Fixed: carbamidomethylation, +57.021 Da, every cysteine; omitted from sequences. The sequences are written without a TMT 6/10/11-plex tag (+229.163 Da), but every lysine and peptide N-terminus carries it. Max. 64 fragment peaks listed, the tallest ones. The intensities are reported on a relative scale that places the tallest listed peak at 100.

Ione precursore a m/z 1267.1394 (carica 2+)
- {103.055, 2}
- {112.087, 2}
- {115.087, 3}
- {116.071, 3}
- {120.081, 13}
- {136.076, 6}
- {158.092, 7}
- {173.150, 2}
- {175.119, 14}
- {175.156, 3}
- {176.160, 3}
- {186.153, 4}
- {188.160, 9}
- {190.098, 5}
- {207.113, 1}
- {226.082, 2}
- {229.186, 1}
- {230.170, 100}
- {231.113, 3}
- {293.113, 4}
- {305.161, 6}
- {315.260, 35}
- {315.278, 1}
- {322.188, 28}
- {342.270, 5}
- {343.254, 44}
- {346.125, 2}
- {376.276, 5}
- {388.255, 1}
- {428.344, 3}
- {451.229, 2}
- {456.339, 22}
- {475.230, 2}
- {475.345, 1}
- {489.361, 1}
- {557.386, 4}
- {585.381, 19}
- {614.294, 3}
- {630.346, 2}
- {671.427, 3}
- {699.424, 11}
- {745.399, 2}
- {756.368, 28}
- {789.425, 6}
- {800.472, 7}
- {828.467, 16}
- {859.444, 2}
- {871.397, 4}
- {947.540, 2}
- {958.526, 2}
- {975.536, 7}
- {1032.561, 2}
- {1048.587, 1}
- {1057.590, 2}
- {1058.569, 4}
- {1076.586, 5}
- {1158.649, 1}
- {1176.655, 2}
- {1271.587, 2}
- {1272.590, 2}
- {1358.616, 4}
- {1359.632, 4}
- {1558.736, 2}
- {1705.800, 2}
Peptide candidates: {"ILENEFTVSGLTEDAAYEFR": "high, 99%"}
Modifications: only the fixed ones
Formula: C111[13C]4H174N25[15N]O38
Monoisotopic mass: 2532.2587 Da
Mass error: +2.2 ppm
Share of listed intensity explained: 83%
Cleavages seen: 15 of 19
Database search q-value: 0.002
From protein: Titin (Ttn, A2ASS6)
Position in protein: 23200-23219
Protein's organism: Mus musculus
Measured neutral mass: 2532.264 Da
Identified fragments: 112.09 is immonium R-NH3, 120.08 is immonium F, 136.08 is immonium Y, 158.09 is y1-NH3, 175.12 is y1, 230.17 is whole tag, 293.11 is internal YE, 305.16 is y2-NH3, 315.26 is a1, 322.19 is y2, 343.25 is b1, 346.13 is internal TED, 428.34 is a2, 451.23 is y3, 456.34 is b2, 557.39 is a3, 585.38 is b3, 614.29 is y4, 671.43 is a4, 699.42 is b4, 756.37 is y6, 800.47 is a5, 828.47 is b5, 871.40 is y7, 947.54 is a6, 975.54 is b6, 1048.59 is a7, 1058.57 is b7-H2O, 1076.59 is b7, 1271.59 is y11, 1272.59 is y11+i, 1358.62 is y12, 1558.74 is y14, 1705.80 is y15

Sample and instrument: Sampled organism(s): Mus musculus. The sample: strain: C57BL/6 background; material: tibialis anterior muscle; health: mixed: healthy and Duchenne muscular dystrophy models; multiplexed genotypes: wild type, mdx, mdx52 (3 mice each); fraction: IEF fraction 11. Digestion enzyme: trypsin. The mass spectrometer used was Q Exactive, with HCD as the fragmentation method.